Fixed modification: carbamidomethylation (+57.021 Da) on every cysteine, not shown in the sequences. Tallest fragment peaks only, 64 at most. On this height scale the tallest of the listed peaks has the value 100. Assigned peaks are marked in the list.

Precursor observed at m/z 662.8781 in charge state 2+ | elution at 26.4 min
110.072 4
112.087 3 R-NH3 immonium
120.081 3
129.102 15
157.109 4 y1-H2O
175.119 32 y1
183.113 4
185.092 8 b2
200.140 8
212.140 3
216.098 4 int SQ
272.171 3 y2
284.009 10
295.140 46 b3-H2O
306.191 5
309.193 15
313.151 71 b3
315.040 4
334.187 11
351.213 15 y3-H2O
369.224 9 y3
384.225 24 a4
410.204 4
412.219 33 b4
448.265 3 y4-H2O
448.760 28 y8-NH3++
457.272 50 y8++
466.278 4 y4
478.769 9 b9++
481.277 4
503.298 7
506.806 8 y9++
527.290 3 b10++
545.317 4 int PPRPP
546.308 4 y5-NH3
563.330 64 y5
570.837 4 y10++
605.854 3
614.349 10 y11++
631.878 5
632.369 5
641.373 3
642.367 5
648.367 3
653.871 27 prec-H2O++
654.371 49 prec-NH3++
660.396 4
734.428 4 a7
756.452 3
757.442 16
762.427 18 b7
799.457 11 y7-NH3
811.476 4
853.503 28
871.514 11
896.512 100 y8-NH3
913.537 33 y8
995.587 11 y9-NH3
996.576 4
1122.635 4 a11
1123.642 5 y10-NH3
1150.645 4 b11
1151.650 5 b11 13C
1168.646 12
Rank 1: PSQVPPRPPPPR
Probability correct: 0.99
Mods: none
Chemical formula: C60H97N19O15
Monoisotopic mass: 1323.7412 Da
Error: +0.4 ppm
Explained intensity: 78%
Bonds covered: 9 of 11
Protein match: Mitogen-activated protein kinase kinase kinase kinase 3 (MAP4K3, Q8IVH8)

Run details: Source species: Homo sapiens. Cleaved with trypsin. MS2 fragmentation method: HCD.